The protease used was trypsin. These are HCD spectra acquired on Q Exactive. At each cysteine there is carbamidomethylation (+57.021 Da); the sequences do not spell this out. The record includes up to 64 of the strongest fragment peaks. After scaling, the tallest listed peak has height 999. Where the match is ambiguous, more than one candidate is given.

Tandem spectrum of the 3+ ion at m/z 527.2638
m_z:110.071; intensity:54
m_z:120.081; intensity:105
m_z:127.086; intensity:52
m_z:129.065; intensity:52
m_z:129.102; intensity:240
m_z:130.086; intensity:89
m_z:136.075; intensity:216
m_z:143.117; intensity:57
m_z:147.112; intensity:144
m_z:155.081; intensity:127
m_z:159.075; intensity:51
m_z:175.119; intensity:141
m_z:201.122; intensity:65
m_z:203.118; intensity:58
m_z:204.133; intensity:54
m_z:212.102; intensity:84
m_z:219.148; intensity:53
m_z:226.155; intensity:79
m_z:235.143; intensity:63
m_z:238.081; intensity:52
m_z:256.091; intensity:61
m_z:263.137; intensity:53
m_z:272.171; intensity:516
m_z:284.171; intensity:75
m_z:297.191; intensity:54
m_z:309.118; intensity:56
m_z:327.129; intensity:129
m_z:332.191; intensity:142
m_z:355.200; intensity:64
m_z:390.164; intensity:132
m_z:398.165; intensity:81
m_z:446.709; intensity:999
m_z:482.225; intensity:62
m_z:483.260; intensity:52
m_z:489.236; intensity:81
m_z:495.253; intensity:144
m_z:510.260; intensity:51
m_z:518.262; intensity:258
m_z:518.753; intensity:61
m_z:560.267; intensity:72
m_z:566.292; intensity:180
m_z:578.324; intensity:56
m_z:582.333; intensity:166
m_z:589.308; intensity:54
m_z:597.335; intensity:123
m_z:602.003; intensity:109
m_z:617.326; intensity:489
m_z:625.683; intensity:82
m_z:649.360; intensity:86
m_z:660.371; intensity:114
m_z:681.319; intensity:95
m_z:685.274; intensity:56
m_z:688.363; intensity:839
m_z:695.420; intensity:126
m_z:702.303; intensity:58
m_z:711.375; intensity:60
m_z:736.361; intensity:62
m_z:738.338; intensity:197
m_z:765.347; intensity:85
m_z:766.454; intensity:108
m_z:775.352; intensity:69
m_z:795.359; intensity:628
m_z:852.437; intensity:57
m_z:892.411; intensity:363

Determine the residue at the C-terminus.
Lysine, i.e. K.

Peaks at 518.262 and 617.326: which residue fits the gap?
Delta = 99.064; match: valine (V) (residue mass 99.068).

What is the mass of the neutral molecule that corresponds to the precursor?
Taking the proton mass 1.00728 off the m/z and then multiplying by 3 gives 1578.770 Da.

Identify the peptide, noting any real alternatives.
KPEYVAPGGN[+0.9840]AYGQK (confident)

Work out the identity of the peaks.
- y1 +K, 147.112
- y3 +GQ, 332.191
- y4 +Y, 495.253
- y5 +A, 566.292
- y6 +N[+0.9840], 681.319
- y7 +G, 738.338
- y8 +G, 795.359
- y9 +P, 892.411
- y9 2+, 446.709
- y10 2+ +A, 482.225
- b2 +KP, 226.155
- b4 +EY, 518.262
- b5 +V, 617.326
- b6 +A, 688.363
- y1-H2O, 129.102
- y1-NH3, 130.086
- a6, 660.371
- internal-PG-CO, 127.086
- internal-PG, 155.081
- internal-PGG, 212.102
- internal-YV-CO, 235.143
- internal-YV, 263.137
- internal-PGGN[+0.9840], 327.129
- internal-PEY, 390.164
- internal-PGGN[+0.9840]A, 398.165
- internal-PEYV, 489.236
- internal-PEYVA, 560.267
- Y immonium, 136.075

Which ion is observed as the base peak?
m/z 446.709, ion y9 2+, the last 9 residues (PGGNAYGQK), charge 2+.